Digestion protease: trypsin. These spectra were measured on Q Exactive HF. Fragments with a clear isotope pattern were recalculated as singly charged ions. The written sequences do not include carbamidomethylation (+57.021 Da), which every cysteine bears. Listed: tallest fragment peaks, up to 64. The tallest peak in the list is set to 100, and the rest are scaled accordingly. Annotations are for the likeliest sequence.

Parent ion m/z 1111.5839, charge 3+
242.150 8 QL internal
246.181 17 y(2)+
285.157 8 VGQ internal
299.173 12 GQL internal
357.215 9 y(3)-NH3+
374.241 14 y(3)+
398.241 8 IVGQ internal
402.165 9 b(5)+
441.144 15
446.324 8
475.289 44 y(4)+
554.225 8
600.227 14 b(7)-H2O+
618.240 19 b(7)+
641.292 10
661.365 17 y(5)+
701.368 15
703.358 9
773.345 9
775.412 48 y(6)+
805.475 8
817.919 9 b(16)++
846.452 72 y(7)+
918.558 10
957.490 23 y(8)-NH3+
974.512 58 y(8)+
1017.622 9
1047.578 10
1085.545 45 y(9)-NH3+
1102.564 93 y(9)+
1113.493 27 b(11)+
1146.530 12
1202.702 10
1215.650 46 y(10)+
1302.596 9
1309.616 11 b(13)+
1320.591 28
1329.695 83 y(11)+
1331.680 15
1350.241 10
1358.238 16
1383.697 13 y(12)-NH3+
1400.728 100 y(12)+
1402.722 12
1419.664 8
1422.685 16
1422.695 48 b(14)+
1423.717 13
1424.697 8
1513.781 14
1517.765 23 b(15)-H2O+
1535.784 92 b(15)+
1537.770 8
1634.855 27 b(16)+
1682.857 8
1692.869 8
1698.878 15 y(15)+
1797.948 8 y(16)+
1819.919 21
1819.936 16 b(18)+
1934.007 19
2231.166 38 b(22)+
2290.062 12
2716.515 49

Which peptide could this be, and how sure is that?
ASAGDSEPQNRPVLIVGQLANLQQANWTQVK
Conf.: near certain